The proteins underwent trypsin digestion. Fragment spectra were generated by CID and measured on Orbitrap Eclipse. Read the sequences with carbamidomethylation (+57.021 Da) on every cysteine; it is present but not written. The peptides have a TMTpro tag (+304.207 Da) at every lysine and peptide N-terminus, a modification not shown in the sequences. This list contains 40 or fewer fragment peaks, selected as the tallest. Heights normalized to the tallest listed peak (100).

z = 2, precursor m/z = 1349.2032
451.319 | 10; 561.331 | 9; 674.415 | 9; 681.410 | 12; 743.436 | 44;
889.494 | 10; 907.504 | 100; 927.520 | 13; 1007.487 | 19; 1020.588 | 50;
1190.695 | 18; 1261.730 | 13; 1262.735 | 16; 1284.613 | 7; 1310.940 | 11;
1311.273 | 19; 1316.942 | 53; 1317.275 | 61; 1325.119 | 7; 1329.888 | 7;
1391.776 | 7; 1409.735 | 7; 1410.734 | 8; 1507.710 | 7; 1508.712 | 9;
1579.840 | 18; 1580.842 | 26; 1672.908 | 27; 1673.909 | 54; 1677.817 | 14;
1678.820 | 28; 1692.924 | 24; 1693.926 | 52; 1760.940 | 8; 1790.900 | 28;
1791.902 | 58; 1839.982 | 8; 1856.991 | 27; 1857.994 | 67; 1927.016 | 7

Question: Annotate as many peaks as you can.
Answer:
451.32 y1+
561.33 b2+
674.42 b3+
681.41 y3+
743.44 b4-H3PO4+
889.49 y5-H2O+
907.50 y5+
927.52 b6-H3PO4+
1007.49 b6-H2O+
1020.59 y6+
1190.70 y8+
1261.73 y9+
1262.74 y9+ isotope
1409.74 b11-H3PO4+
1410.73 b11-H3PO4+ isotope
1507.71 b11+
1508.71 b11+ isotope
1579.84 b13-H3PO4+
1580.84 b13-H3PO4+ isotope
1672.91 y13+
1677.82 b13+
1692.92 b14-H3PO4+
1790.90 b14+
1791.90 b14+ isotope
1856.99 y15+

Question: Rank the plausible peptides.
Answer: QQLS(+79.97)PSPGQEAGILPETEK
Probability: 0.99
Alternative assignments: none

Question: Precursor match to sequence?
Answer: Since the calculated m/z is 1349.2032, the error works out to 0.0 ppm.

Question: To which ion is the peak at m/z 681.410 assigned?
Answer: Assignment for m/z 681.410: y3+, i.e. the last 3 residues (TEK), charge 1+.